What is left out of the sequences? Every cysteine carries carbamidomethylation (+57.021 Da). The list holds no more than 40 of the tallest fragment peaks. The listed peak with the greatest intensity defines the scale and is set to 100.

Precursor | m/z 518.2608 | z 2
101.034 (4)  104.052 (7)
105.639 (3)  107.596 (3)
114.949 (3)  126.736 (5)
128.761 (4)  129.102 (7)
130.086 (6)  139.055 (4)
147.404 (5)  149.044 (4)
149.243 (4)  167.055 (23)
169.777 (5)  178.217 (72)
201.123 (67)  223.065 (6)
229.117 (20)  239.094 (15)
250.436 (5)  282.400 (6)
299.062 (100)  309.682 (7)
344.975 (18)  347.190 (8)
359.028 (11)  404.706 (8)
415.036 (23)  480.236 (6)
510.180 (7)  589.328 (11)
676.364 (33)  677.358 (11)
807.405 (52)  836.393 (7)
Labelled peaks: y3 +AEK (347.190), y4 +K(+114.04) (589.328), y5 +S (676.364), y6 +M (807.405), b2 +DL (229.117), y1-H2O (129.102), y1-NH3 (130.086), a2 (201.123), imm M (104.052)
Putative IDs: {"DLMSK(+114.04)AEK": "confident"}
Modified residues: a diglycine remnant of ubiquitin on K5 | Mass error: +0.4 ppm | Matched intensity: 36% | Source protein: Phosphoglycerate kinase 1 (PGK1, P00558) | Precursor neutral mass: 1034.507 Da

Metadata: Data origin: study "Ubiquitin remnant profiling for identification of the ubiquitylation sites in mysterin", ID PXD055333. Origin (species): Homo sapiens. The sample: strain: HEK293T; material: cells; genotype: mysterin RING finger and RZ finger mutant (H4014N/H4509A) overexpression; extract: K-ε-GG ubiquitin remnant peptide enrichment. The protein sample was treated with trypsin for digestion. The peptide ions were fragmented by HCD; the mass spectrometer was Orbitrap Fusion Lumos.